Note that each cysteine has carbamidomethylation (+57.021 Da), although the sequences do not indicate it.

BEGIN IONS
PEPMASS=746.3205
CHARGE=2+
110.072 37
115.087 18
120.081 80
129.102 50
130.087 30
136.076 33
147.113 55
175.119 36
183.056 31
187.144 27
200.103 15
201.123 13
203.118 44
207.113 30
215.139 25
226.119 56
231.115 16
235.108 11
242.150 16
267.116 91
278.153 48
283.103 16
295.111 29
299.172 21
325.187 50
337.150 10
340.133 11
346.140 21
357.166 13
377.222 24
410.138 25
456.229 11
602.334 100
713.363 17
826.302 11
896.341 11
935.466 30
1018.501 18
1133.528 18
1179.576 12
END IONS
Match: M[Oxidation]FDM[Oxidation]GFEPQVMK, probability 99%
Calculated monoisotopic mass: 1490.6244 Da; Precursor mass error: +1.4 ppm; Matched intensity: 65%; Backbone bonds with an ion: 7 of 11; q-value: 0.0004; Stretches of unproven order: M1-F2, G5-E7, P8-Q9
Peak assignments: [(120.081, "Imm-F"), (129.102, "y1-18"), (130.087, "y1-17"), (147.113, "y1"), (226.119, "internal PQ"), (231.115, "b2-64"), (267.116, "a2"), (278.153, "y2"), (295.111, "b2"), (325.187, "internal PQV"), (346.140, "b3-64"), (377.222, "y3"), (410.138, "b3"), (456.229, "internal PQVM"), (602.334, "y5"), (713.363, "y6-18"), (826.302, "b7-64"), (935.466, "y8"), (1018.501, "y9-64"), (1133.528, "y10-64")]

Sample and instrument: Species in the dataset: Spodoptera frugiperda and Trichoplusia ni. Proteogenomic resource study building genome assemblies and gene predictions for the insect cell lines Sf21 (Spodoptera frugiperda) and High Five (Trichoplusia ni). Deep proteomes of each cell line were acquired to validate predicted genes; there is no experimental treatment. The digest was prepared with trypsin. Fragment m/z values are singly charged equivalents where a charge could be assigned, and as recorded otherwise.